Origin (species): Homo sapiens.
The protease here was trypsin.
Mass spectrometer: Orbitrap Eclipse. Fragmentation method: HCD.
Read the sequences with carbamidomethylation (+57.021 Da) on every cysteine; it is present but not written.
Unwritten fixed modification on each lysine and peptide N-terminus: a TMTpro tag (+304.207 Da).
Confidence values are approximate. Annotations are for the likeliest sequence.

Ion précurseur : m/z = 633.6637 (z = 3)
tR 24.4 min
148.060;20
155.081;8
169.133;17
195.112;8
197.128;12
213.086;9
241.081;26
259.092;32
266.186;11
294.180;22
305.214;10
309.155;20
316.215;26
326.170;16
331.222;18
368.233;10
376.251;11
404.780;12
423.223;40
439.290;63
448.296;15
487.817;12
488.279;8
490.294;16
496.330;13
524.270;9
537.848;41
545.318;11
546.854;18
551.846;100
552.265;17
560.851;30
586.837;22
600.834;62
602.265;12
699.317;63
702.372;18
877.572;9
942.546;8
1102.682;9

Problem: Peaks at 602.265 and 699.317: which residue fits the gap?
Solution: Observed 97.052, residue mass 97.053, matched to proline (P).

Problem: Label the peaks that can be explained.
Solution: 148.060 [y1] | 602.265 [y5] | 699.317 [y6] | 376.251 [b1] | 404.780 [b2 2+] | 488.279 [b3 2+] | 600.834 [b5 2+] | 259.092 [y2-H2O] | 877.572 [b3-H3PO4] | 439.290 [b3-H3PO4 2+] | 487.817 [b4-H3PO4 2+] | 1102.682 [b5-H3PO4] | 551.846 [b5-H3PO4 2+] | 169.133 [PV-CO internal] | 195.112 [PP internal] | 197.128 [PV internal] | 294.180 [PPV internal] | 326.170 [PVE internal] | 423.223 [PPVE internal] | 552.265 [PPVEE internal] | 305.214 [whole tag]

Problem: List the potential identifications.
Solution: AKS[+79.9663]PQPPVEEE
Probability correct: 0.99
Other candidates: n/a